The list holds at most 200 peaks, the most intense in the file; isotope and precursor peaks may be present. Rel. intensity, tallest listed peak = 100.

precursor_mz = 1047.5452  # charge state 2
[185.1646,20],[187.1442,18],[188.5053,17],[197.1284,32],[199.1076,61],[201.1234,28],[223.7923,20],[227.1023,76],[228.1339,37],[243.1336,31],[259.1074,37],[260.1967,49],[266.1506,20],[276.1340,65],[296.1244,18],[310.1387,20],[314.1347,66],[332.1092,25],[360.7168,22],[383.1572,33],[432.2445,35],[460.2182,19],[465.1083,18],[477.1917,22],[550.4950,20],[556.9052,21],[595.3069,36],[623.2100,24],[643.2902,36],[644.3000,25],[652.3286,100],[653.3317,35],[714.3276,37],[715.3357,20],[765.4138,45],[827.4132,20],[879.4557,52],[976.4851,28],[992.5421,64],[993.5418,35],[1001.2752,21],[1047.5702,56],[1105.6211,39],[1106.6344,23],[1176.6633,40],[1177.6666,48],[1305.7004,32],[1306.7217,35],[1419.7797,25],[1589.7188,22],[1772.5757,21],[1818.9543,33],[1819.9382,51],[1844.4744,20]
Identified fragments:
y2 260.1967
y4 432.2445
y5 595.3069
y6 652.3286
y7 765.4138
y8 879.4557
y9 992.5421
y10 1105.6211
y11 1176.6633
y12 1305.7004
y17 1818.9543
b2 276.1340
b2-NH3 259.1074
internal PES-H2O 296.1244
internal PES 314.1347
internal PESSLE 643.2902
y6+i 653.3317
y9+i 993.5418
y11+i 1177.6666
Putative peptide: FQPESSLEALLNIGYGDLK [99%]
Modified residues: none
Molecular formula: C95H148N22O31
Calculated monoisotopic mass: 2093.0681 Da
Precursor mass error: +3.7 ppm
From protein: SPOR domain-containing protein (CT1827, Q8KBG0)
Residues: 184-202
Residues whose order the peaks leave open: F1-Q2, P3-L7, G16-D17, L18-K19

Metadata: Origin (species): Chlorobaculum tepidum TLS. Protease: trypsin. Fragmentation: HCD.